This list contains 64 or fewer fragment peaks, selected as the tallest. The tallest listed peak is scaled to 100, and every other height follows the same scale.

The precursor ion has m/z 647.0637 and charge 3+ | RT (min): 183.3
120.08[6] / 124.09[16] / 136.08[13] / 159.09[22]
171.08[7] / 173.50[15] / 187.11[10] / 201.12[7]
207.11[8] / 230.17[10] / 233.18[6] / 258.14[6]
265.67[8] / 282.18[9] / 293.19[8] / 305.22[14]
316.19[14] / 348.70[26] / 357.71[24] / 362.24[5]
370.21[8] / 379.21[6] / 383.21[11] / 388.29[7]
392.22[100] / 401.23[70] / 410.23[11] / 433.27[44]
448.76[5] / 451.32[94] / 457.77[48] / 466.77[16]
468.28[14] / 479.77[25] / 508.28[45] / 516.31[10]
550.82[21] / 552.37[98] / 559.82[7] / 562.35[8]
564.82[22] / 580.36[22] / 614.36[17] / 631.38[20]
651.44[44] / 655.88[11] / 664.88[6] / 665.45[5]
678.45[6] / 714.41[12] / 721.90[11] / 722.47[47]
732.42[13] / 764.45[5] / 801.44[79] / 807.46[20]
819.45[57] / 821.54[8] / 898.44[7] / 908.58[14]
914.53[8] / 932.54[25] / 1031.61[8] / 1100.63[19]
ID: [TMTpro]-GAPTTSLVSVAVTK[TMTpro] (confidence 99%)
Elemental formula: C74[13C]14H153N17[15N]4O26
Calculated monoisotopic mass: 1938.1647 Da
Explained intensity: 46%
Backbone bonds with an ion: 12 of 13
Source protein: Alpha-aminoadipic semialdehyde dehydrogenase (Aldh7a1, Q9DBF1)
Species: Mus musculus
Precursor neutral mass: 1938.169 Da
Order taken from the database: P3-T4
Assigned peaks: 552.37 y2, 451.32 y1, 801.44 b6-H2O, 819.45 b6, 722.47 y4, 651.44 y3, 433.27 b2, 932.54 b7, 631.38 b4, 1100.63 b9-H2O, 305.22 cleaved tag, 908.58 y6, 732.42 b5, 714.41 b5-H2O, 187.11 internal VS, 1031.61 b8, 914.53 b7-H2O, 821.54 y5, 201.12 internal SL, 258.14 internal SVA, 362.24 b1

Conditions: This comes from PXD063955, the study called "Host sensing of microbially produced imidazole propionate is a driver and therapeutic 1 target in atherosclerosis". Origin (species): Mus musculus. The study tests whether the microbial metabolite imidazole propionate (ImP) drives atherosclerosis through the imidazoline-1 receptor in myeloid cells. Mouse bone marrow-derived macrophages and embryonic fibroblasts were treated in vitro with or without ImP (10 µM), with or without the receptor antagonist AGN192403, for 3 h, then analysed by proteomics and phosphoproteomics. Protein cleavage by trypsin. Peptides were fragmented with HCD and the spectra were recorded on Orbitrap Fusion.